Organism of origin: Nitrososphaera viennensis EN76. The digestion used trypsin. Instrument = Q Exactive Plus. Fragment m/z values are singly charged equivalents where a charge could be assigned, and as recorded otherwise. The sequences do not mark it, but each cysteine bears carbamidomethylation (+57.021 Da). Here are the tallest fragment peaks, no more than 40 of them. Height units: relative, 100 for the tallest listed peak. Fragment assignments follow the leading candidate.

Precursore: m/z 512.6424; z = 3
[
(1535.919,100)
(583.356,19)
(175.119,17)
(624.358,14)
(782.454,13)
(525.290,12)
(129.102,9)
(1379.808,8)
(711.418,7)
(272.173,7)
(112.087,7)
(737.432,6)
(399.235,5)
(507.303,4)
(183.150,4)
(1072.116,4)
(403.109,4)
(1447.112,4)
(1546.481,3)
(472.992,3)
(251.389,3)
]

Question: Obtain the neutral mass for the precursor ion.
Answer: Using (m/z − 1.00728) × 3, the mass is 1534.905 Da.

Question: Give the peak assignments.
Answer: y1 = 175.119 | y2 = 272.173 | y12 = 1379.808 | b3 = 399.235 | b5 = 583.356 | b6 = 711.418 | b7 = 782.454 | y4-NH3 = 525.290 | y5-NH3 = 624.358 | y6-NH3 = 737.432 | precursor = 1535.919 | Imm-R-NH3 = 112.087

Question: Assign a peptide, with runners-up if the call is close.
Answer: RLEIAQALVNRPR
Confidence: 99%